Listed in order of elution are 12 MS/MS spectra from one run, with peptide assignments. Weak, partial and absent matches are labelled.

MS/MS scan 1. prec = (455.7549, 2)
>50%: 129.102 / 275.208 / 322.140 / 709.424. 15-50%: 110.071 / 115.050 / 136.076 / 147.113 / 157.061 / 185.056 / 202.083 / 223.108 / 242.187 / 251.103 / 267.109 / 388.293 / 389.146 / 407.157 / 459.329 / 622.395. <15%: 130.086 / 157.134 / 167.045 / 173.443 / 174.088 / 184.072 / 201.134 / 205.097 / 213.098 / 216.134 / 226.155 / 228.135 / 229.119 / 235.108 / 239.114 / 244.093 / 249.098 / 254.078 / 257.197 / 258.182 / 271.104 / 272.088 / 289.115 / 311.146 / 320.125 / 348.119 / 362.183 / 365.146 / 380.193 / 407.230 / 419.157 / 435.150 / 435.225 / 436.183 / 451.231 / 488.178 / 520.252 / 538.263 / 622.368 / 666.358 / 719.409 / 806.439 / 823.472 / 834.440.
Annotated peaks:
147.113 y(1) +K
275.208 y(2) +K
388.293 y(3) +I
459.329 y(4) +A
622.395 y(5) +Y
709.424 y(6) +S
823.472 y(7) +N
202.083 b(2) +SN
289.115 b(3) +S
129.102 y(1)-H2O
130.086 y(1)-NH3
257.197 y(2)-H2O
258.182 y(2)-NH3
806.439 y(7)-NH3
184.072 b(2)-H2O
185.056 b(2)-NH3
271.104 b(3)-H2O
272.088 b(3)-NH3
435.150 b(4)-NH3
174.088 a(2)
223.108 int. SY-CO
235.108 int. YA
242.187 int. IK
251.103 int. SY
322.140 int. SYA
365.146 int. NSY
435.225 int. SYAI
436.183 int. NSYA
136.076 imm. Y
Possible peptides:
* SNSYAIKK (secure, 99%)

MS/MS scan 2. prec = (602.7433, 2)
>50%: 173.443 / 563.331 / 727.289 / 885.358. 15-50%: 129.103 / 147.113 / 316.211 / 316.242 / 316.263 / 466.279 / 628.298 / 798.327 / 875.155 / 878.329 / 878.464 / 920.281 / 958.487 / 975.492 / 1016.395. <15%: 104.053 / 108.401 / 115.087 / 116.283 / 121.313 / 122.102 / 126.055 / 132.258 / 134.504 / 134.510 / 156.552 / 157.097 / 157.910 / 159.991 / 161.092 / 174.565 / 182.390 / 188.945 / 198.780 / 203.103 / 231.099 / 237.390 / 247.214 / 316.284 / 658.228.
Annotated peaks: nothing assigned
Possible peptides: unidentified

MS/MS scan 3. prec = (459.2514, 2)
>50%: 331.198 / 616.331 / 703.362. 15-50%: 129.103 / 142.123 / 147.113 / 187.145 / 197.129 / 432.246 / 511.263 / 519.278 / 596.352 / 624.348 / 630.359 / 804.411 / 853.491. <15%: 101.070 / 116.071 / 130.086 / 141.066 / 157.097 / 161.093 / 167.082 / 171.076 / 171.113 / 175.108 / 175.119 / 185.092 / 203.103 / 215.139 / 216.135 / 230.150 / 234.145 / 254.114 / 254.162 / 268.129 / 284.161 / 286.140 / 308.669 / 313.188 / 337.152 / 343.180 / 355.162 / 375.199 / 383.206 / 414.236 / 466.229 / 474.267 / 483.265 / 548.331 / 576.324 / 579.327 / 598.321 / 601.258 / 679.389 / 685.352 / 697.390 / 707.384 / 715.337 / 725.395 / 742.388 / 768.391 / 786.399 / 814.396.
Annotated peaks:
147.113 y(1) +K
234.145 y(2) +S
331.198 y(3) +P
432.246 y(4) +T
519.278 y(5) +S
616.331 y(6) +P
308.669 y(6) 2+
703.362 y(7) +S
804.411 y(8) +T
215.139 b(2) +IT
129.103 y(1)-H2O
130.086 y(1)-NH3
216.135 y(2)-H2O
313.188 y(3)-H2O
414.236 y(4)-H2O
598.321 y(6)-H2O
685.352 y(7)-H2O
343.180 y(7)-H2O 2+
786.399 y(8)-H2O
197.129 b(2)-H2O
284.161 b(3)-H2O
187.145 a(2)
157.097 int. SP-CO
167.082 int. SP-H2O
185.092 int. SP
268.129 int. TSP-H2O
286.140 int. TSP
Possible peptides:
* ITSPSTPSK (secure, 99%)

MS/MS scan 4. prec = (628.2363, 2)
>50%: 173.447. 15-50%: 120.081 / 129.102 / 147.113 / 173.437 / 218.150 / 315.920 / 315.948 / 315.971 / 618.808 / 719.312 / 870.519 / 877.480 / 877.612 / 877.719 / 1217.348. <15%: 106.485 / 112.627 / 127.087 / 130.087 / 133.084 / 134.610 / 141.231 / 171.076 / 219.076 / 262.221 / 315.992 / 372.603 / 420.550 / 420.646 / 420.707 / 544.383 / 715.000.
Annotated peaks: nothing assigned
Possible peptides: unassigned

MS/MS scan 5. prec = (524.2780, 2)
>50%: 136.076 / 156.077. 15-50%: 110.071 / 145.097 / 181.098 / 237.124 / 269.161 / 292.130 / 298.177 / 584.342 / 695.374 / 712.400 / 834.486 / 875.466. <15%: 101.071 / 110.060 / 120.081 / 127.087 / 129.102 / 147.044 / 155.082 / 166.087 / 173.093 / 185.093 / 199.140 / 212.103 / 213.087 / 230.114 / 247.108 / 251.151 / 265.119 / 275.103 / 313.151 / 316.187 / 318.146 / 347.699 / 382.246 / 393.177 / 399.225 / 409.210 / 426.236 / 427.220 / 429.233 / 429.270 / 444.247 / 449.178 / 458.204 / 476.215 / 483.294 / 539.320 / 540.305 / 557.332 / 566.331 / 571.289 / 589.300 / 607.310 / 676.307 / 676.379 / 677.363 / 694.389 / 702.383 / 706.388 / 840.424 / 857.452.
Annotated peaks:
156.077 y(1) +H
269.161 y(2) +L
382.246 y(3) +L
483.294 y(4) +T
584.342 y(5) +T
712.400 y(6) +Q
875.466 y(7) +Y
173.093 b(2) +AT
251.151 y(2)-H2O
566.331 y(5)-H2O
694.389 y(6)-H2O
695.374 y(6)-NH3
347.699 y(6)-H2O 2+
857.452 y(7)-H2O
429.233 y(7)-H2O 2+
155.082 b(2)-H2O
318.146 b(3)-H2O
145.097 a(2)
212.103 int. QT-H2O
230.114 int. QT
237.124 int. TY-CO
247.108 int. TY-H2O
265.119 int. TY
292.130 int. YQ
298.177 int. TTL-H2O
316.187 int. TTL
393.177 int. TYQ
429.270 int. TTLL
444.247 int. QTTL
101.071 imm. Q
110.071 imm. H
136.076 imm. Y
Possible peptides:
* ATYQTTLLH (secure, 99%)

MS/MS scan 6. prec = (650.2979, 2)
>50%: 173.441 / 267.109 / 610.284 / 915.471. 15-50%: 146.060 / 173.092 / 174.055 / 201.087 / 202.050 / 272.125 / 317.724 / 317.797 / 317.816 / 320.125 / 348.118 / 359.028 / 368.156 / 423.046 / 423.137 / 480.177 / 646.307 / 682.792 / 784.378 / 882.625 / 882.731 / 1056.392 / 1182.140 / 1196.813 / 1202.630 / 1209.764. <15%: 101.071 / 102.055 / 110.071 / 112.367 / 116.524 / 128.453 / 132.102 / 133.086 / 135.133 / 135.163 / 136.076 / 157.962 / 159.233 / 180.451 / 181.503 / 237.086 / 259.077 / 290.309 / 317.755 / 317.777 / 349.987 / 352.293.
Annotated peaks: nothing assigned
Possible peptides: none found

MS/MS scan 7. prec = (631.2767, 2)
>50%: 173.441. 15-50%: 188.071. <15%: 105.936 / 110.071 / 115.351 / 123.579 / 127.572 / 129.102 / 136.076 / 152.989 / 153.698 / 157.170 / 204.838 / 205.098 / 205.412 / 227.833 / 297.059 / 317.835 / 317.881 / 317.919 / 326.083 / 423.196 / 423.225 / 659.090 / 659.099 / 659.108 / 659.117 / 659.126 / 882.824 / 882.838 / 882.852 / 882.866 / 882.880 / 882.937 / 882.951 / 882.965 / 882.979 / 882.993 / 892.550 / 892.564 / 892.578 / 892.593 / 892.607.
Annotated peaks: nothing assigned
Possible peptides: no reliable match

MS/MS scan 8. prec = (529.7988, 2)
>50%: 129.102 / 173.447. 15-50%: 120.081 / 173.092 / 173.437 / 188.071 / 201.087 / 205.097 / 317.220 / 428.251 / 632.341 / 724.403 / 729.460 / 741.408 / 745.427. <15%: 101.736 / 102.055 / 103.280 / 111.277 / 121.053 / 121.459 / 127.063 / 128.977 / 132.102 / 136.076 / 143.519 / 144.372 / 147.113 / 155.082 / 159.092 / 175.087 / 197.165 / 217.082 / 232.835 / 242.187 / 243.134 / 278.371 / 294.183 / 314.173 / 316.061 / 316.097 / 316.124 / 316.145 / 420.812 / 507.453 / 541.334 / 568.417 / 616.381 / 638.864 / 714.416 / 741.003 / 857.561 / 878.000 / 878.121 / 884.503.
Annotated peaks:
205.097 y(1) +W
632.341 y(5)
745.427 y(6) +I
201.087 b(2) +AE
314.173 b(3) +I
741.408 b(7)
173.092 a(2)
428.251 int. IKGE
102.055 imm. E
159.092 imm. W
Possible peptides:
* AEIIKGELW (probable, 90%)

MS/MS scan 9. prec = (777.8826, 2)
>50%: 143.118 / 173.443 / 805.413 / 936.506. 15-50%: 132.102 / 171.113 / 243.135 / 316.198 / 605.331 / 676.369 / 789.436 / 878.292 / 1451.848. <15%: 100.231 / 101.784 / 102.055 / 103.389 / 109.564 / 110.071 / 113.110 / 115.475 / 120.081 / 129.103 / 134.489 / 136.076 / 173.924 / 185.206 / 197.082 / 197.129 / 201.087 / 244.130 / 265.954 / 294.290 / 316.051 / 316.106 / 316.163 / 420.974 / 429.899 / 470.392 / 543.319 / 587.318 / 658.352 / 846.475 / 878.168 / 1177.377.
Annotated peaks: nothing assigned
Possible peptides: unidentified

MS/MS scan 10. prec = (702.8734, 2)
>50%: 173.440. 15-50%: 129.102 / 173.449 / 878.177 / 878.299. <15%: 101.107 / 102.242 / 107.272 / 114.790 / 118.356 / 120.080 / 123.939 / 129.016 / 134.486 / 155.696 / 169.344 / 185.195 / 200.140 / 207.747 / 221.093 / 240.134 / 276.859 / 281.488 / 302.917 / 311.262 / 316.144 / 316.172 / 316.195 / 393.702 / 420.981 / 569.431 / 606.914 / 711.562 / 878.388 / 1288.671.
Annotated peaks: nothing assigned
Possible peptides: no peptide assigned

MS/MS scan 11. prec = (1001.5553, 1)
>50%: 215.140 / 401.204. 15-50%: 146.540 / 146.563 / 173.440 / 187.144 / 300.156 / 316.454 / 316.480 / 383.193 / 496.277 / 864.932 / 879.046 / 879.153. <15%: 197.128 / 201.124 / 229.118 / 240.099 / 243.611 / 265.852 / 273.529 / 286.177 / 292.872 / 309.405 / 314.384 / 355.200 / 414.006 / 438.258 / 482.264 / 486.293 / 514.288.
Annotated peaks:
215.140 y(2) +PV
286.177 y(3) +A
401.204 y(4) +D
514.288 y(5) +L
201.124 b(2) +VT
197.128 y(2)-H2O
383.193 y(4)-H2O
496.277 y(5)-H2O
300.156 int. LDA
Possible peptides:
* VTSLSLDAPV (probable, 95%)

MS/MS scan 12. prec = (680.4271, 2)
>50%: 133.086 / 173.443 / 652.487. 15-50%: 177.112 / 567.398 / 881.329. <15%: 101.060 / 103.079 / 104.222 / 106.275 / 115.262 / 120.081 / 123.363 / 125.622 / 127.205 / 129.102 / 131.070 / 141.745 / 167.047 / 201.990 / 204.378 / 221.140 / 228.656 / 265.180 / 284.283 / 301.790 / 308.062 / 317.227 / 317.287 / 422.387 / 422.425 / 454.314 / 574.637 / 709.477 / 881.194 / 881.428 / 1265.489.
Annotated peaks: nothing assigned
Possible peptides: unidentified

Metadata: Origin (species): Homo sapiens. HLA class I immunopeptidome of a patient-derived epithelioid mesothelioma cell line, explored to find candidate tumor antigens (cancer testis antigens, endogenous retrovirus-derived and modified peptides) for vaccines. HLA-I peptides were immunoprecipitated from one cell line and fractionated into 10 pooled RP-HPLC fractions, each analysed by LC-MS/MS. These peptides were analyzed without prior protease digestion. Source instrument: Orbitrap Fusion.